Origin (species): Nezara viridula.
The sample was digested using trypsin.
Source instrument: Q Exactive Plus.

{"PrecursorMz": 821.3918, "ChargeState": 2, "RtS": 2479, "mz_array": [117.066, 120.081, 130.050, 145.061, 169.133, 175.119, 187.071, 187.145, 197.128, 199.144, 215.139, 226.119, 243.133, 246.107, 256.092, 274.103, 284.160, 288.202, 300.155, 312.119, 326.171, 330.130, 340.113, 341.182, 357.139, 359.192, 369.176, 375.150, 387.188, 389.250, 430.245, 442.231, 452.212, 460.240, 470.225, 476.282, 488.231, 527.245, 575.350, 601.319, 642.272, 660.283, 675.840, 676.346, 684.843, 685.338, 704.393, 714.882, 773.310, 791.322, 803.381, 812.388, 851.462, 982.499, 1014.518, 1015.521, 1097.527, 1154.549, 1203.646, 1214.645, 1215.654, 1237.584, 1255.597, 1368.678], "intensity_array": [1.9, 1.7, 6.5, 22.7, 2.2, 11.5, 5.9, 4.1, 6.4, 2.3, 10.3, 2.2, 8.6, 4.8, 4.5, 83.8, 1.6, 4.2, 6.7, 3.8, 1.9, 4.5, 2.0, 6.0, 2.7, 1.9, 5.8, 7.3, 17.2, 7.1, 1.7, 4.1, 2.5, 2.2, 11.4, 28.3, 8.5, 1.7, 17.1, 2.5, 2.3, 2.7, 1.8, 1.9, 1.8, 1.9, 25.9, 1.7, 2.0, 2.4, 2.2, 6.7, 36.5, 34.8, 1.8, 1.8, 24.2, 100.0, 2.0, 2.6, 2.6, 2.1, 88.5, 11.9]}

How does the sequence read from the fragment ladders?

A precursor at m/z 821.3918 with charge 2+ means a neutral mass of 1640.769 Da.

y ladder from the C-terminus, baseline water + proton = 19.018:
y1 175.119: +156.101 = R
y2 288.202: +113.083 = L/I
y3 389.250: +101.048 = T
y4 476.282: +87.032 = S
y5 575.350: +99.068 = V
y6 704.393: +129.043 = E
y7 851.462: +147.069 = F
y8 982.499: +131.037 = M
y9 1097.527: +115.028 = D
y10 1154.549: +57.022 = G
y11 1255.597: +101.048 = T
y12 1368.678: +113.081 = L/I
What is left from the last y ion to MH+: 273.10 = a gap consistent with C(+57.02) + L/I, or S + W

The b series goes from the N-terminus, and its starting value is a proton (1.007):
b2 145.061: +144.054 = a gap consistent with G + S
b3 274.103: +129.042 = E
b4 387.188: +113.085 = L/I
b5 488.231: +101.043 = T
b7 660.283: +172.052 = a gap consistent with D + G
b8 791.322: +131.039 = M

That gives (144.054 Da)ELTGDMFEVSTLR; these steps do not settle the rest. Mass does not tell L from I, so L stands for either.

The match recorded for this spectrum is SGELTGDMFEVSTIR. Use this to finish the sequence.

144.054 = SG (calculated 144.053)
Its calculated mass is 1640.772 Da, and the precursor gives 1640.769.

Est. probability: 99%
Peak labels:
117.07,a_2
120.08,imm. F
145.06,b_2
175.12,y_1
187.07,internal-GE
187.15,internal-LT-CO
197.13,internal-LT-H2O
215.14,internal-LT
243.13,internal-EL
246.11,a_3
256.09,b_3-H2O
274.10,b_3
288.20,y_2
300.16,internal-GEL
359.19,a_4
369.18,b_4-H2O
387.19,b_4
389.25,y_3
460.24,a_5
470.23,b_5-H2O
476.28,y_4
488.23,b_5
527.25,b_6-H2O
575.35,y_5
642.27,b_7-H2O
660.28,b_7
675.84,y_12-H2O++
676.35,y_12-H2O++ iso1
684.84,y_12++
704.39,y_6
773.31,b_8-H2O
791.32,b_8
812.39,precursor-H2O++
851.46,y_7
982.50,y_8
1097.53,y_9
1154.55,y_10
1237.58,y_11-H2O
1255.60,y_11
1368.68,y_12